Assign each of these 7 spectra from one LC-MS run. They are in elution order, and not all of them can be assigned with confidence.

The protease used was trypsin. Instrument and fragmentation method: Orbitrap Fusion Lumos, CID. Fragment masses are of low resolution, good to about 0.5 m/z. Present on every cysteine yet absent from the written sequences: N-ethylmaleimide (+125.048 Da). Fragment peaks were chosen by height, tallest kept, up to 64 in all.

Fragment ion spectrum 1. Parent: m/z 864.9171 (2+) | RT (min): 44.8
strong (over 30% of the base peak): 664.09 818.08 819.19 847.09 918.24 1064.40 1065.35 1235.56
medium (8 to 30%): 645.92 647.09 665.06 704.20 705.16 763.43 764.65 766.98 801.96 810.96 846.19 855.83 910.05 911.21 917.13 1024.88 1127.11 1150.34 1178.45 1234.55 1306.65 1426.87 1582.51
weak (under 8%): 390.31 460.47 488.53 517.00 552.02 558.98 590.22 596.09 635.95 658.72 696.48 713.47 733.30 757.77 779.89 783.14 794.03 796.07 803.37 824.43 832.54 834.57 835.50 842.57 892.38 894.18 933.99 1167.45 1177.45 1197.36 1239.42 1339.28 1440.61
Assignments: 704.20 y7, 818.08 y8 +N, 917.13 y9 +V, 1064.40 y10 +F, 1177.45 y11 +I, 1234.55 y12 +G, 664.09 b7, 810.96 b8 +F, 910.05 b9 +V, 645.92 b7-H2O, 892.38 b9-H2O, 635.95 a7, 783.14 a8, 705.16 y7 isotope
Peptide call: GYDSAGIFVNGQETAAK at M+1
P(correct): 0.95
Cleavages seen: 6 of 16
Neutral mass: 1727.820 Da (M+1 peak)

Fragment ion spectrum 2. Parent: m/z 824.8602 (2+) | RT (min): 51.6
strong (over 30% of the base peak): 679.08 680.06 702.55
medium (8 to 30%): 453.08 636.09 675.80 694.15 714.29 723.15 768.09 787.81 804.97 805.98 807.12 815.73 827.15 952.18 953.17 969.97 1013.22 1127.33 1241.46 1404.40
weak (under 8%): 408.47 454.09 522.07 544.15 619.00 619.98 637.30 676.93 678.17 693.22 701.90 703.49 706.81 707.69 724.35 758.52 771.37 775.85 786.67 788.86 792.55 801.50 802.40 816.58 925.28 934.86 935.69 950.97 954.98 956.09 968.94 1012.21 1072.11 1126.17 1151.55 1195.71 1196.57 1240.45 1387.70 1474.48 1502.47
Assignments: 453.08 y3 +YDR, 679.08 y5 +PE, 1012.21 y8 +GEF, 1127.33 y9 +N[Deamidated], 1241.46 y10 +N, 1404.40 y11 +Y, 702.55 y11²⁺, 768.09 y12²⁺ +M, 522.07 b4, 694.15 b6 +N[Deamidated]G, 1474.48 b12, 619.00 b5-H2O, 952.18 b8-H2O, 953.17 b8-NH3, 815.73 parent-H2O²⁺
Peptide call: LMYNN[Deamidated]GEFPEYDR
P(correct): 0.75
Other contenders: LMYNNGEFPEYDR at M+1 - 0.10; anything else - 0.15
The extra dalton could be deamidation or an isotope peak.
Neutral mass: 1647.706 Da

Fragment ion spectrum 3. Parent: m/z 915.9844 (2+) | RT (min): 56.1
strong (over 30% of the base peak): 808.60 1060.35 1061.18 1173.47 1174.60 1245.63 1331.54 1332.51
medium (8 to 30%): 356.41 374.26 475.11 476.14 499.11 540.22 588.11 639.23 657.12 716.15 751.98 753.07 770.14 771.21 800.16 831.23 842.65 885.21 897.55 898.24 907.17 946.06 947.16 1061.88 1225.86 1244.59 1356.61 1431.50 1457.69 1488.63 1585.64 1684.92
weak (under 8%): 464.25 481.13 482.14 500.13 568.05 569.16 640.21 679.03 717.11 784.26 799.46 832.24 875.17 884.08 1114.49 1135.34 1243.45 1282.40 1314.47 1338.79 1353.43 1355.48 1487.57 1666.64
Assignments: 374.26 y3 +QVK, 475.11 y4 +T, 588.11 y5 +L, 831.23 y7 +DQ, 1060.35 y9 +ND, 1173.47 y10 +L, 1244.59 y11 +A, 1331.54 y12 +S, 1487.57 y14 +GV, 808.60 y15²⁺ +Q, 499.11 b5, 657.12 b7 +SA, 770.14 b8 +L, 1114.49 b11 +NDD, 1355.48 b13 +QL, 1314.47 y12-NH3, 481.13 b5-H2O, 482.14 b5-NH3, 568.05 b6-H2O, 639.23 b7-H2O, 1666.64 b16-NH3, 716.15 y6 or y13²⁺, 771.21 b8 isotope, 832.24 y7 isotope
Peptide call: LTQGVSALNDDQLTQVK at M+1
P(correct): 0.35
Other contenders: LTQGVSALN[Deamidated]DDQLTQVK - 0.30; LTQGVSALNDDQ[Deamidated]LTQVK - 0.30
The extra dalton could be deamidation or an isotope peak.
Neutral mass: 1829.954 Da (M+1 peak)

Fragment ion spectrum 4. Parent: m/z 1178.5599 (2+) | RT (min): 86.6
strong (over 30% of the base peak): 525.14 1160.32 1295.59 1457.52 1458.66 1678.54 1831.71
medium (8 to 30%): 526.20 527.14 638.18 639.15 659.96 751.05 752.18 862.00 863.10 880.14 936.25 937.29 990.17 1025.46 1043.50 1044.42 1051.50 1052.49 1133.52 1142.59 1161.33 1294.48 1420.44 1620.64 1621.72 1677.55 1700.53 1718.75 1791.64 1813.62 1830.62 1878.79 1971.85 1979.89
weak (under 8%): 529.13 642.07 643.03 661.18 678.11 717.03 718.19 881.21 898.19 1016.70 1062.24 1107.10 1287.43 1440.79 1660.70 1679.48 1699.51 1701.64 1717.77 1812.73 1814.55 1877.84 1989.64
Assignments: 525.14 y5, 638.18 y6 +I, 751.05 y7 +I, 936.25 y9 +GQ, 1051.50 y10 +D, 1295.59 y12 +N[Deamidated]E, 1458.66 y13 +Y, 1621.72 y14 +Y, 1678.54 y15 +G, 1791.64 y16 +L, 1878.79 y17 +S, 1979.89 y18 +T, 678.11 b7, 898.19 b9 +GY, 1420.44 b13, 1718.75 b16 +GQI, 1831.71 b17 +I, 1989.64 b19 +GT, 1660.70 y15-H2O, 880.14 b9-H2O, 1043.50 b10-H2O, 1287.43 b12-H2O, 1700.53 b16-H2O, 1813.62 b17-H2O, 1971.85 b19-H2O, 526.20 y5 isotope, 639.15 y6 isotope, 881.21 b9-H2O isotope, 1044.42 b10-H2O isotope, 1052.49 y10 isotope, 1679.48 y15 isotope
Peptide call: GTFATSLGYYN[Deamidated]EDGQIIGTGYK
P(correct): 0.60
Other contenders: GTFATSLGYYNEDGQIIGTGYK at M+1 - 0.30; anything else - 0.10
The extra dalton could be deamidation or an isotope peak.
Neutral mass: 2355.105 Da

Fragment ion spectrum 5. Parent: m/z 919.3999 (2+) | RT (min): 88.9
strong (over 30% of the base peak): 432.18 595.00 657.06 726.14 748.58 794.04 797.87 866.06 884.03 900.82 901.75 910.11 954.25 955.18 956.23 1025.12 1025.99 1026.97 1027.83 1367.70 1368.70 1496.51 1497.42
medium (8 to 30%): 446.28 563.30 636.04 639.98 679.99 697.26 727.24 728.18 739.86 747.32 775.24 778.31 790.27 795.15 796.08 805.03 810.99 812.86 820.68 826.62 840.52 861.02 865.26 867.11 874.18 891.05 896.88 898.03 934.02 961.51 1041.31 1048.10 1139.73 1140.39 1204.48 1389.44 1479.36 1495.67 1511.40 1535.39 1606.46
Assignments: 432.18 y4, 563.30 y5 +M, 726.14 y6 +Y, 954.25 y7 +C, 1025.12 y8 +A, 679.99 b6-H2O, 865.26 b8-NH3, 910.11 parent-NH3²⁺, 727.24 y6 isotope
Peptide call: ANGVQCLACYMEAGR at M+2
P(correct): 0.80
Other contenders: anything else - 0.20
Neutral mass: 1836.785 Da (M+2 peak)

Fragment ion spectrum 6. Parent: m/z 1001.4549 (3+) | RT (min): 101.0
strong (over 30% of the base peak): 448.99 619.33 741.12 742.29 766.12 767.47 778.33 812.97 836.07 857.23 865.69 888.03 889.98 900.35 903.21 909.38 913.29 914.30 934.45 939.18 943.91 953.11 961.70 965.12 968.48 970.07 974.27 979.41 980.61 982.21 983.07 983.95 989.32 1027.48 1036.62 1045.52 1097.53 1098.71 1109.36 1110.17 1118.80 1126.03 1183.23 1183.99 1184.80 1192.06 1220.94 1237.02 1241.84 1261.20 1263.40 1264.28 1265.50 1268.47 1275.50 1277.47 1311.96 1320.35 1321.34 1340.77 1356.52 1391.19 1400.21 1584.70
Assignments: 448.99 y5, 619.33 y7 +GL, 766.12 y8 +F, 913.29 y9 +F, 1097.53 y11 +AI, 865.69 b16²⁺, 909.38 b17²⁺ +S, 1118.80 b21²⁺, 1192.06 b22²⁺ +F, 1220.94 b23²⁺ +G, 1277.47 b24²⁺ +L, 953.11 y19²⁺ or b18²⁺, 914.30 y9 isotope, 1098.71 y11 isotope
Peptide call: GIASMHCSANTNMEGTSSAIFFGLSGTGK at M+1
P(correct): 0.90
Cleavages seen: 8 of 28
Neutral mass: 3001.343 Da (M+1 peak)

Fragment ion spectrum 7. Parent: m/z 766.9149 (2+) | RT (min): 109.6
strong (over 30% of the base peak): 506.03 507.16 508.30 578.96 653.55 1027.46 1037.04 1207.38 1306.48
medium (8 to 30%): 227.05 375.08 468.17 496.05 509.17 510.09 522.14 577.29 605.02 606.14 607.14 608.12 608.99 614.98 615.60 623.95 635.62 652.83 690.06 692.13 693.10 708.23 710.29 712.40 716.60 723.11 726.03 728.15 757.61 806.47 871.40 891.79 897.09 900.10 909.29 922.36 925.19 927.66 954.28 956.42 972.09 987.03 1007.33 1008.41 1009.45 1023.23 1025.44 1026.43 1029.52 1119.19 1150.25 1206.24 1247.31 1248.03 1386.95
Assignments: 375.08 y2 +CK, 522.14 y3 +F, 578.96 y4 +G, 692.13 y5 +L, 922.36 y7 +TQ[Deamidated], 1037.04 y8 +D, 1150.25 y9 +L, 1207.38 y10 +G, 1306.48 y11 +V, 653.55 y11²⁺, 710.29 y12²⁺ +L, 227.05 b2 +IL, 496.05 b5 +VGL, 954.28 b9, 468.17 a5, 757.61 parent-H2O²⁺
Peptide call: ILVGLDTQ[Deamidated]LGFCK
P(correct): 0.90
Precursor error: +12.8 ppm
Cleavages seen: 10 of 12
Neutral mass: 1531.815 Da